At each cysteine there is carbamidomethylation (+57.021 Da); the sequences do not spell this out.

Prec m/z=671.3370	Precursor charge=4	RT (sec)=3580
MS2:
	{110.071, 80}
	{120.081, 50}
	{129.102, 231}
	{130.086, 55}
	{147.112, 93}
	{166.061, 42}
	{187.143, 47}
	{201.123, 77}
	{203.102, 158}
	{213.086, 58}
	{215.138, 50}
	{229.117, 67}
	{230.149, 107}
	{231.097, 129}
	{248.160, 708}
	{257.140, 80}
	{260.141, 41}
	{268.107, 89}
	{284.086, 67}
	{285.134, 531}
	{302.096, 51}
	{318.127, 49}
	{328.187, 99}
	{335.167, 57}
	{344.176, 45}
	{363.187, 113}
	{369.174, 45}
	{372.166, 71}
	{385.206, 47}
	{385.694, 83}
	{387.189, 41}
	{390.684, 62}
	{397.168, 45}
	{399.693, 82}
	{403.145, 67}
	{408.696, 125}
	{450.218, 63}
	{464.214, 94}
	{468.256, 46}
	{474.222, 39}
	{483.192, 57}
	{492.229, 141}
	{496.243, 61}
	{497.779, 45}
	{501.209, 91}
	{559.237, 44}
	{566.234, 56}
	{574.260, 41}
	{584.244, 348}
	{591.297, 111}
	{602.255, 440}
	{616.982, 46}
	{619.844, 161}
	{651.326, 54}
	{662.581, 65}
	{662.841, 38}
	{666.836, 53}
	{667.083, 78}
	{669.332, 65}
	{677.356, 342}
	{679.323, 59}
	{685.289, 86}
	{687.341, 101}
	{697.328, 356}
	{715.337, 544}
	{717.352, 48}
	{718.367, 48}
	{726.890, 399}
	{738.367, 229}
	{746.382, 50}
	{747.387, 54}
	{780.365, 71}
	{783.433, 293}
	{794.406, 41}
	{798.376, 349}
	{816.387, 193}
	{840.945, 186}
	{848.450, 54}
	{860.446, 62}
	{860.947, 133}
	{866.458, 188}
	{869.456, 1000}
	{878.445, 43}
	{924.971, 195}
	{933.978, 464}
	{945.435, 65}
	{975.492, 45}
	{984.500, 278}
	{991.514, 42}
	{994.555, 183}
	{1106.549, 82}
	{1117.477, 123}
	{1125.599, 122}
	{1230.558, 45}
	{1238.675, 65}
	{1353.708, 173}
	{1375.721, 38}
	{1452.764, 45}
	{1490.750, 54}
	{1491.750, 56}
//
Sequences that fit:
- FHSETLTEGDLVDLMKKFVEDTK (firm, 99%)
Elemental formula: C119H188N28O40S | Precursor mass error: -2.6 ppm | Backbone bonds with an ion: 21 of 22 | From protein: Carbonyl reductase [NADPH] 3 (CBR3, O75828) | Taxon: Homo sapiens | Precursor neutral mass: 2681.319 Da | Stretches of unproven order: F1-H2
Matched peaks:
- 147.112: y1
- 248.160: y2
- 363.187: y3
- 492.229: y4
- 591.297: y5
- 738.367: y6
- 866.458: y7
- 994.555: y8
- 497.779: y8(2+)
- 1125.599: y9
- 1238.675: y10
- 619.844: y10(2+)
- 1353.708: y11
- 677.356: y11(2+)
- 1452.764: y12
- 726.890: y12(2+)
- 783.433: y13(2+)
- 840.945: y14(2+)
- 869.456: y15(2+)
- 933.978: y16(2+)
- 984.500: y17(2+)
- 285.134: b2
- 372.166: b3
- 501.209: b4
- 602.255: b5
- 715.337: b6
- 816.387: b7
- 408.696: b7(2+)
- 945.435: b8
- 1117.477: b10
- 559.237: b10(2+)
- 1230.558: b11
- 129.102: y1-H2O
- 130.086: y1-NH3
- 230.149: y2-H2O
- 474.222: y4-H2O
- 848.450: y7-H2O
- 860.446: y15-H2O(2+)
- 860.947: y15-NH3(2+)
- 924.971: y16-H2O(2+)
- 975.492: y17-H2O(2+)
- 483.192: b4-H2O
- 584.244: b5-H2O
- 697.328: b6-H2O
- 798.376: b7-H2O
- 399.693: b7-H2O(2+)
- 464.214: b8-H2O(2+)
- 257.140: a2
- 574.260: a5
- 687.341: a6
- 666.836: precursor-H2O(4+)
- 667.083: precursor-NH3(4+)
- 187.143: internal-TL-CO
- 201.123: internal-DL-CO
- 203.102: internal-ET-CO
- 213.086: internal-ET-H2O
- 215.138: internal-TL
- 229.117: internal-DL
- 231.097: internal-ET
- 260.141: internal-MK
- 284.086: internal-EGD-H2O
- 302.096: internal-EGD
- 318.127: internal-SET
- 328.187: internal-DLV
- 385.206: internal-GDLV
- 403.145: internal-TEGD
- 110.071: immonium H
- 120.081: immonium F

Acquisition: Organism(s): Homo sapiens. Proteins were proteolysed with trypsin. Fragmentation | HCD.